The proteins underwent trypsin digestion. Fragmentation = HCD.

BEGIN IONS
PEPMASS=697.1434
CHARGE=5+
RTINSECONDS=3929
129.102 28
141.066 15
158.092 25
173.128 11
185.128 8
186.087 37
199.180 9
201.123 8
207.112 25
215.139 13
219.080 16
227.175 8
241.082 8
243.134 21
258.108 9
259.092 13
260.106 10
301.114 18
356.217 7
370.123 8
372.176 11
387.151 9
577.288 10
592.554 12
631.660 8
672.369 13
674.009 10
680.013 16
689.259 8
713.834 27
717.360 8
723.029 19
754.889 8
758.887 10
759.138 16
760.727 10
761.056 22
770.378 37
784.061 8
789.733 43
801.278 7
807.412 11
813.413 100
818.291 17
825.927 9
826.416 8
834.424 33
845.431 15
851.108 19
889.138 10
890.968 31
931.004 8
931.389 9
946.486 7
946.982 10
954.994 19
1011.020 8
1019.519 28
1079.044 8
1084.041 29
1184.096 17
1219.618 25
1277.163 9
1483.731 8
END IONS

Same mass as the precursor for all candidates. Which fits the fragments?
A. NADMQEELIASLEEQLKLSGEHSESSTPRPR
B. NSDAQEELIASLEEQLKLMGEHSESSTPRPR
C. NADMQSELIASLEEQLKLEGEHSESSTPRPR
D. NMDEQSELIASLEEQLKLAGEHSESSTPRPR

NADMQEELIASLEEQLKLSGEHSESSTPRPR, labeled A. Counting the matched b and y ions gives 21 for A, 3 for B, 3 for C and 4 for D.

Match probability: 99%
Peak identities: {"577.288": "y10^2", "713.834": "y13^2", "770.378": "y14^2", "834.424": "y15^2", "890.968": "y16^2", "954.994": "y17^2", "1019.519": "y18^2", "680.013": "y18^3", "1084.041": "y19^2", "723.029": "y19^3", "760.727": "y20^3", "1184.096": "y21^2", "789.733": "y21^3", "1219.618": "y22^2", "813.413": "y22^3", "851.108": "y23^3", "186.087": "b2", "301.114": "b3", "689.259": "b6", "818.291": "b7", "931.389": "b8", "946.486": "y17-17^2", "801.278": "b7-17", "158.092": "a2", "173.128": "internal-SL-28", "185.128": "internal-IA", "199.180": "internal-LI-28", "201.123": "internal-SL", "215.139": "internal-EL-28", "227.175": "internal-LI", "241.082": "internal-EE-18", "243.134": "internal-EL", "258.108": "internal-QE", "259.092": "internal-EE", "260.106": "internal-MQ", "356.217": "internal-ELI", "372.176": "internal-EEL", "387.151": "internal-QEE", "761.056": "y20^3 iso1", "946.982": "y17-17^2 iso1"}